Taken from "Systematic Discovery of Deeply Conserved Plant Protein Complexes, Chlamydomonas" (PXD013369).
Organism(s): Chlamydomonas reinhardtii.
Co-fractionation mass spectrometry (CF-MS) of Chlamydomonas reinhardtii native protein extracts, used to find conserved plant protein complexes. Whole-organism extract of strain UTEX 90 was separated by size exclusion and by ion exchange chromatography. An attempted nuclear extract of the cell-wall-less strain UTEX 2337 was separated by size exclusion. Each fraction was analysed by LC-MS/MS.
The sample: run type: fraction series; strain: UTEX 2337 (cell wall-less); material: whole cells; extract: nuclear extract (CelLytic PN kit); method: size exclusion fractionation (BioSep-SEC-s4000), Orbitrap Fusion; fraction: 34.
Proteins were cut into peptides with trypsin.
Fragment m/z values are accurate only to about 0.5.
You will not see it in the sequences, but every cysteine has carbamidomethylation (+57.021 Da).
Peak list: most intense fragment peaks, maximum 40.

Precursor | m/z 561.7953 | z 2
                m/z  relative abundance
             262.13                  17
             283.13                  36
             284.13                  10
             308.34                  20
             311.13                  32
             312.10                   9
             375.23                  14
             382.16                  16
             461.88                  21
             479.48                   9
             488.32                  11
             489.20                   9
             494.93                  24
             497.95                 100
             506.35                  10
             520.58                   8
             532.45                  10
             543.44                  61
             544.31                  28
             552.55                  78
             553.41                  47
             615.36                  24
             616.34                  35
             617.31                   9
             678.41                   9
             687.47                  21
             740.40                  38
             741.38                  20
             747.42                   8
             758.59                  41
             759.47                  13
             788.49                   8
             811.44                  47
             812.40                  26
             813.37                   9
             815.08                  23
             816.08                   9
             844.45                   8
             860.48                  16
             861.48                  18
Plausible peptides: {"YGNTAQLLSR": 0.99}
Molecular formula: C48H79N15O16
Mass error: -6.1 ppm
Bond coverage: 6 of 9
Taxon: Chlamydomonas reinhardtii
Matched peaks: y2 (262.13), y3 (375.23), y4 (488.32), parent-H2O++ (552.55), y5 (616.34), y6 (687.47), y7 (788.49), b8-NH3 (844.45), b8 (861.48)